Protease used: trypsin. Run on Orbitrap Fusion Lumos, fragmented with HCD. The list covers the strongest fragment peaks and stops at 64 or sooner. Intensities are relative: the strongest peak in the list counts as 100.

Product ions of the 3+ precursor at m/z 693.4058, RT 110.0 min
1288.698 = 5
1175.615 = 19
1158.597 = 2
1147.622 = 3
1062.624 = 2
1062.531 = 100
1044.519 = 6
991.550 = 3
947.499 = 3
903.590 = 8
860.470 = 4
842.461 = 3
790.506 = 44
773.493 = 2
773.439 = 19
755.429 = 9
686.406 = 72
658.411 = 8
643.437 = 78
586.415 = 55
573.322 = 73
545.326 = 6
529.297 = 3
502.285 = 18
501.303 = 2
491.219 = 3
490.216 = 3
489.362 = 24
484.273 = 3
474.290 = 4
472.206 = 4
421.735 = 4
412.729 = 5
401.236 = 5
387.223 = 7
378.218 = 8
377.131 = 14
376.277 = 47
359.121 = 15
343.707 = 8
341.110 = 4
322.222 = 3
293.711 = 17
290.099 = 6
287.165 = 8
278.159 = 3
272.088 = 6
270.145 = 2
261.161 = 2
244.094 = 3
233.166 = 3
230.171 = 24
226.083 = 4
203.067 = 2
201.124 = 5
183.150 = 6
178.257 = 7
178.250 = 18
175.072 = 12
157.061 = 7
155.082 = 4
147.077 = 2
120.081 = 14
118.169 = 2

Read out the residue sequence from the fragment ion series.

Precursor m/z = 693.4058, charge = 3+, neutral mass = 2077.196 Da.

y fragments, read from the C-terminus, starting with one water and one proton (19.018):
y1 376.277: +357.259 = K(+229.16)
y2 489.362: +113.085 = L/I
y3 586.415: +97.053 = P
y4 643.437: +57.022 = G
y5 790.506: +147.069 = F
y6 903.590: +113.084 = L/I
From the last y ion to the whole peptide (MH+): 1174.61 = residues not identified by this step

b series (read from the N-terminus; start 1.007, a proton):
b2 401.236: +400.229 = a gap consistent with G + N, after taking off the terminal +229.16
b3 502.285: +101.049 = T
b4 573.322: +71.037 = A
b5 686.406: +113.084 = L/I
b6 773.439: +87.033 = S
b7 860.470: +87.031 = S
b8 947.499: +87.029 = S
b9 1062.531: +115.032 = D
b10 1175.615: +113.084 = L/I
b11 1288.698: +113.083 = L/I

These steps get as far as [400.229]TALSSSDLLFGPLK(tmt), leaving the gaps open. Read L as L or I.

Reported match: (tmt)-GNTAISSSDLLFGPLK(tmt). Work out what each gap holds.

- (tmt)-GN: calculated 400.227, observed 400.229
Peptide mass: 2077.183 Da (calculated).

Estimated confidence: very high, 99%
Fragment ions:
120.081	imm(F)
147.077	int(SS-28)
155.082	int(GP)
157.061	int(SS-18)
175.072	int(SS)
201.124	int(IS)
203.067	int(SD)
230.171	intact tag
233.166	int(LF-28)
261.161	int(LF)
272.088	int(SSD-18)
290.099	int(SSD)
293.711	y3^2+
322.222	y4^2+
376.277	y1
377.131	int(SSSD)
401.236	b2
474.290	a3
484.273	b3-18
489.362	y2
502.285	b3
545.326	a4
573.322	b4
586.415	y3
643.437	y4
658.411	a5
686.406	b5
755.429	b6-18
773.439	b6
790.506	y5
842.461	b7-18
860.470	b7
903.590	y6
947.499	b8
1044.519	b9-18
1062.531	b9
1147.622	a10
1158.597	b10-17
1175.615	b10
1288.698	b11